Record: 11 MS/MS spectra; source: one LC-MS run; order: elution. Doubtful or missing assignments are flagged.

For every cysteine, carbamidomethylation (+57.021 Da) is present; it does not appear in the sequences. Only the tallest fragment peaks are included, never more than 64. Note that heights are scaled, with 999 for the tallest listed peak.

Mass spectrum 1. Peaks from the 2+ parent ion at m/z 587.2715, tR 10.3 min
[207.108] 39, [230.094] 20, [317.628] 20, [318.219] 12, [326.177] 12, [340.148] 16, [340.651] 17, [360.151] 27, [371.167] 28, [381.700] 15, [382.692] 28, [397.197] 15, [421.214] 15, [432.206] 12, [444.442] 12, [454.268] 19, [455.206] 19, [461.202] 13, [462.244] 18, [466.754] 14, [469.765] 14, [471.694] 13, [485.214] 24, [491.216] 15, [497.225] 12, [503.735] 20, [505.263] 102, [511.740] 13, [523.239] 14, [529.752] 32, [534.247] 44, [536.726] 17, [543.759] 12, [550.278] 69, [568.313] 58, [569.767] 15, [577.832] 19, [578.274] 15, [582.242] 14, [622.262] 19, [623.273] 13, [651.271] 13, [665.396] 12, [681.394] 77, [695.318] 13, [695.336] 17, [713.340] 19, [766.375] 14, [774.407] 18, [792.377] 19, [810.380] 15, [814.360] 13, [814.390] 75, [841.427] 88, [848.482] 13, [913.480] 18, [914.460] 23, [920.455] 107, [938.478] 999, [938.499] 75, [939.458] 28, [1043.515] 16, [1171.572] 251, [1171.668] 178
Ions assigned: y5 550.278; y6 713.340; y7 814.390; b4 461.202; y4-NH3 432.206; y6-H2O 695.336
Best candidate: MEVTYTNTSK 0.90
Explained intensity: 7%
Cleavages seen: 3 of 9
Residues whose order the peaks leave open: M1-V3, T6-K10

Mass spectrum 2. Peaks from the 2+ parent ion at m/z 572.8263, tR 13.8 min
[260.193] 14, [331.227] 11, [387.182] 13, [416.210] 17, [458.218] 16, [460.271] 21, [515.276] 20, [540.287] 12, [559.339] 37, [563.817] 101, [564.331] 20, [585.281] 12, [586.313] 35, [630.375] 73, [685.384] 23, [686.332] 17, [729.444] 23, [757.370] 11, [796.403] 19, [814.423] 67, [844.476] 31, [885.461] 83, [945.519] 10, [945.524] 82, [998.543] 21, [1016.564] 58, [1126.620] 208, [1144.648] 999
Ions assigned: y2 260.193; y3 331.227; y4 460.271; y5 559.339; y6 630.375; y7 729.444; y8 844.476; y9 945.524; y10 1016.564; b4 416.210; b5 515.276; b6 586.313; b7 685.384; b8 814.423; b9 885.461; b10 998.543; parent-H2O²⁺ 563.817; parent 1144.648; int. ATDV 387.182
Best candidate: KATDVAVEAIK 0.99
Explained intensity: 84%
Cleavages seen: 10 of 10
Residues whose order the peaks leave open: none

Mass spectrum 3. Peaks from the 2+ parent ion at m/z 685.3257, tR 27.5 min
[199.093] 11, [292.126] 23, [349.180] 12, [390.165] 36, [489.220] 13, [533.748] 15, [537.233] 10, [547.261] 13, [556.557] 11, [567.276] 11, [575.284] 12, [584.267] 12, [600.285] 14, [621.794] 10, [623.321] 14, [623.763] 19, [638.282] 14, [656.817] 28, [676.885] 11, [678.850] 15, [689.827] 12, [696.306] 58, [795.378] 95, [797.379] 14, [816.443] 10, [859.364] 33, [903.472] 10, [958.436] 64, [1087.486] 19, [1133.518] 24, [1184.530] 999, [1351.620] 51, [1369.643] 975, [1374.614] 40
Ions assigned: y4 567.276; y5 696.306; y6 795.378; y7 958.436; y8 1087.486; y9 1184.530; y10²⁺ 656.817; b5 575.284; y9-NH3²⁺ 584.267; parent 1369.643; int. PEY 390.165
Best candidate: GKPEYVENFMR 0.99
Explained intensity: 85%
Cleavages seen: 7 of 10
Residues whose order the peaks leave open: N8-R11

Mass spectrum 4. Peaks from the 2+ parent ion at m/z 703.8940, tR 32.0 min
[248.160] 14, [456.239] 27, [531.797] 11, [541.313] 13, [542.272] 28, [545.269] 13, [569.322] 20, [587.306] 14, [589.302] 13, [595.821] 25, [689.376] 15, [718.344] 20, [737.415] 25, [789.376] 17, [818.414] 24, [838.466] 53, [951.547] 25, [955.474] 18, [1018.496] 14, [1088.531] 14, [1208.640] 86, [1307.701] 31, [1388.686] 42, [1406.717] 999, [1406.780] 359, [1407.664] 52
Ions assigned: y6 737.415; y7 838.466; y8 951.547; y10 1208.640; y11 1307.701; b4 456.239; b5 569.322; y9-NH3²⁺ 531.797; y10-H2O²⁺ 595.821; parent 1406.780
Best candidate: VVEQLTELYGKK 0.90
Explained intensity: 34%
Cleavages seen: 5 of 11
Residues whose order the peaks leave open: E3-Q4, E7-K12

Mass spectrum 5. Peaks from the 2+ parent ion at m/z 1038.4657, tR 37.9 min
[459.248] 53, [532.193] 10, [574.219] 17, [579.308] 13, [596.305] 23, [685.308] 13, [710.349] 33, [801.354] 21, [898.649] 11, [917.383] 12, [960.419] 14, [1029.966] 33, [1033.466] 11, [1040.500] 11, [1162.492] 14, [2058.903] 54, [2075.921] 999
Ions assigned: y5 459.248; y6 596.305; y7 710.349; y9 1033.466; y10 1162.492; y17²⁺ 960.419; b6 574.219; b8 801.354; parent-NH3²⁺ 1029.966; parent 2075.921
Best candidate: GVADACNLLEYCNHPGGTK 0.90
Explained intensity: 91%
Cleavages seen: 8 of 18
Residues whose order the peaks leave open: G1-V2, A3-C6, N7-L8, Y11-C12, P15-K19

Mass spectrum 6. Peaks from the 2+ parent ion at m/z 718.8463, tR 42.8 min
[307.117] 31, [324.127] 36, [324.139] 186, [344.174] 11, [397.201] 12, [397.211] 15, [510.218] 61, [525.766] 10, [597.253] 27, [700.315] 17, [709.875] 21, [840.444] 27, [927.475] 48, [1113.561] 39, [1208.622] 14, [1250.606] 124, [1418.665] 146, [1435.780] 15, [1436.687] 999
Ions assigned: y3 397.211; y8 840.444; y9 927.475; y10 1113.561; y11 1250.606; b2 324.139; b3 510.218; b4 597.253; parent 1436.687
Best candidate: WHWSSGSLVSYK 0.90
Explained intensity: 83%
Cleavages seen: 5 of 11
Residues whose order the peaks leave open: S5-V9, S10-K12

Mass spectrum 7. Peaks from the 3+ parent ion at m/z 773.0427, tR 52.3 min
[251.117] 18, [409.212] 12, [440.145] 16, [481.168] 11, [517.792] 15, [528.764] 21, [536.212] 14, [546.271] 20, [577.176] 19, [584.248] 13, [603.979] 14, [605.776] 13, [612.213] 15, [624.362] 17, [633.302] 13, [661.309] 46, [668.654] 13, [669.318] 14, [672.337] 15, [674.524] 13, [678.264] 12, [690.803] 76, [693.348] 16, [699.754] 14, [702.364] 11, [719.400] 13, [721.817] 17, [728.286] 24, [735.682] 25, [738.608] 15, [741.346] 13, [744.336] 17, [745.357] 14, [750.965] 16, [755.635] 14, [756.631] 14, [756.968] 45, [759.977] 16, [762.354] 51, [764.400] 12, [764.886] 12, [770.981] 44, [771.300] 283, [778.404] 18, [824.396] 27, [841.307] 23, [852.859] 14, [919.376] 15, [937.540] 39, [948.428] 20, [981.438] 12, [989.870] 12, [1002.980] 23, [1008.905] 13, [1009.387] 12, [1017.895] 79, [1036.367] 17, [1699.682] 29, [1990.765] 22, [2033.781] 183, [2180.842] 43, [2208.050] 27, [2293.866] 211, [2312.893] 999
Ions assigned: y7 661.309; y8 762.354; y9 948.428; y13²⁺ 690.803; y19³⁺ 668.654; b9 937.540; b10²⁺ 517.792; b14²⁺ 778.404; y8-H2O 744.336
Best candidate: ALEPGKEVLPGDYWTGADAAEK 0.60 / something else 0.40

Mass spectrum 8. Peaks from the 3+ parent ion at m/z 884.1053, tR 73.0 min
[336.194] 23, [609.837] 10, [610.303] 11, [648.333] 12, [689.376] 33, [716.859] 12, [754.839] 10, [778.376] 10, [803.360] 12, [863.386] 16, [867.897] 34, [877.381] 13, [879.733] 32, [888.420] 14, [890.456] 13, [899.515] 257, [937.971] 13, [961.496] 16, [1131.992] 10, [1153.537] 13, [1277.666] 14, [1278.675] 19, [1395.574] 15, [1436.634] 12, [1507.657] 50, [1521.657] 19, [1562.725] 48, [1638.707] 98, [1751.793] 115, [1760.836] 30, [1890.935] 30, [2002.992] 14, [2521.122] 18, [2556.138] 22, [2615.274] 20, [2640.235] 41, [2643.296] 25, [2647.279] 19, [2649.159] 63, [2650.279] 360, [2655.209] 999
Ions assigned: y6 689.376; y8 899.515; y12²⁺ 716.859; y15 1760.836; y17 2002.992; b6 648.333; b8 890.456; b9 961.496; b13 1507.657; b14 1638.707; b15 1751.793; b15-NH3²⁺ 867.897
Best candidate: GFKSDIEIAQECEMLPITQIAEK 0.90
Explained intensity: 26%
Cleavages seen: 8 of 22
Residues whose order the peaks leave open: G1-I6, E7-I8, Q10-E11, C12-E13, P16-I17, T18-K23

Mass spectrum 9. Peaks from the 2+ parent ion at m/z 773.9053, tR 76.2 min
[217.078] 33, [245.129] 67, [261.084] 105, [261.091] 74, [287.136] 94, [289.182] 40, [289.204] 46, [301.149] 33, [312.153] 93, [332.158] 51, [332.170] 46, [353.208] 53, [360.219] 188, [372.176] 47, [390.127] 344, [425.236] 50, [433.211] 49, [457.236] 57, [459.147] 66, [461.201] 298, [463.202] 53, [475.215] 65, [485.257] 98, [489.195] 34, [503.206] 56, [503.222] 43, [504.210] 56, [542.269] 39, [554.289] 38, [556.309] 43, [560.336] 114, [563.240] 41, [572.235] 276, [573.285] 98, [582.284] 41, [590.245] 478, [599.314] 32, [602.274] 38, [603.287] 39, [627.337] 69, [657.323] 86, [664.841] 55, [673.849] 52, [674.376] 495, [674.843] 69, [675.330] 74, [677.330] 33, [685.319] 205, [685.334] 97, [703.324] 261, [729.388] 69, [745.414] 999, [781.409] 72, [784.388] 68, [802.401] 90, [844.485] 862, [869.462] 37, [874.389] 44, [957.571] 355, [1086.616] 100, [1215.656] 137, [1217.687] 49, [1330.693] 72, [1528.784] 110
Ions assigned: y3 289.182; y4 360.219; y6 560.336; y7 674.376; y8 745.414; y9 844.485; y10 957.571; y11 1086.616; y12 1215.656; y13²⁺ 673.849; b3 332.158; b4 461.201; b5 590.245; b6 703.324; b7 802.401; y12-H2O²⁺ 599.314; y13-H2O²⁺ 664.841; b5-H2O 572.235; b6-H2O 685.319; b7-H2O 784.388; a4 433.211; a6 675.330; int. IM 245.129; int. EEI 372.176
Best candidate: SIMEEIVANSLAAAK 0.99
Explained intensity: 67%
Cleavages seen: 10 of 14
Residues whose order the peaks leave open: S1-I2, S10-L11, A13-K15

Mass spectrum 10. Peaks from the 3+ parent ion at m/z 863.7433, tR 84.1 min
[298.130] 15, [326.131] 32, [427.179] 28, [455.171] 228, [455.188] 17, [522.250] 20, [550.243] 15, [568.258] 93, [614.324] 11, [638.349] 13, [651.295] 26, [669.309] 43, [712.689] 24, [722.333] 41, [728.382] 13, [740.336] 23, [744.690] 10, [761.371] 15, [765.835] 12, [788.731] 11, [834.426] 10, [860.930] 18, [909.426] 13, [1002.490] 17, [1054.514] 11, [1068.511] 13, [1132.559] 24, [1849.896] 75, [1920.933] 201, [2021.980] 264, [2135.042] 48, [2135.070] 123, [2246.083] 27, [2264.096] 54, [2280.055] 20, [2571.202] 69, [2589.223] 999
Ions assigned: y5 638.349; y14²⁺ 860.930; y15 1849.896; y16 1920.933; y17 2021.980; y18 2135.070; y19 2264.096; y19²⁺ 1132.559; b3 326.131; b4 455.171; b5 568.258; b6 669.309; b7 740.336; b20 2280.055; y17-H2O²⁺ 1002.490; y19-H2O 2246.083; b5-H2O 550.243; b6-H2O 651.295; b7-H2O 722.333; a4 427.179; parent 2589.223
Best candidate: [-17.0265]-QDVELTAEDLHELAEQFKAEYK 0.90
Explained intensity: 88%
Cleavages seen: 8 of 21
Residues whose order the peaks leave open: Q1-V3, D9-F17, K18-E20, Y21-K22

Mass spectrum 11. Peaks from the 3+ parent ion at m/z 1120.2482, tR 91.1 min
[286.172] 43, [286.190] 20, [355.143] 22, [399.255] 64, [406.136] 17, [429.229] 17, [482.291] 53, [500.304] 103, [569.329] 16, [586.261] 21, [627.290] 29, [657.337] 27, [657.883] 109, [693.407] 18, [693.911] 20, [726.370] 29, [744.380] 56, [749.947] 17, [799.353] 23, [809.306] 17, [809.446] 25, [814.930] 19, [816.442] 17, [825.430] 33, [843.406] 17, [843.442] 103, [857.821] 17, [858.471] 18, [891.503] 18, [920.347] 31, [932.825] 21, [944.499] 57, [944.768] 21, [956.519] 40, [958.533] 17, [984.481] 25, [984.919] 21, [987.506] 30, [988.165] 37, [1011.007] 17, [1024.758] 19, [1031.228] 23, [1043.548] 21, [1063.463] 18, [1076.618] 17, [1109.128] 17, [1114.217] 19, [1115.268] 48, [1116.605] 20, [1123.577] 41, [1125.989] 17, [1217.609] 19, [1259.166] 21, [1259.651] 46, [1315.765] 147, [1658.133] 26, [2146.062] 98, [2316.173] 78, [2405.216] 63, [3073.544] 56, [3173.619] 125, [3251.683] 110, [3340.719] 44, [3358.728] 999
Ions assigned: y12²⁺ 657.883; y13²⁺ 693.407; y14²⁺ 749.947; y17²⁺ 944.499; y19 2146.062; y21 2316.173; y28 3073.544; b3 286.172; b4 399.255; b5 500.304; b7 744.380; b8 843.442; b9 956.519; b10 1043.548; b5-H2O 482.291; b7-H2O 726.370; b8-H2O 825.430; parent 3358.728; y13²⁺ M+1 693.911
Best candidate: SVVITDEVISAVEECNDLAPLHNPANLIGIR 0.90
Explained intensity: 59%
Cleavages seen: 12 of 30
Residues whose order the peaks leave open: S1-V3, D6-E7, A11-V12, C15-D17, P20-R31

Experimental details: Digestion: trypsin.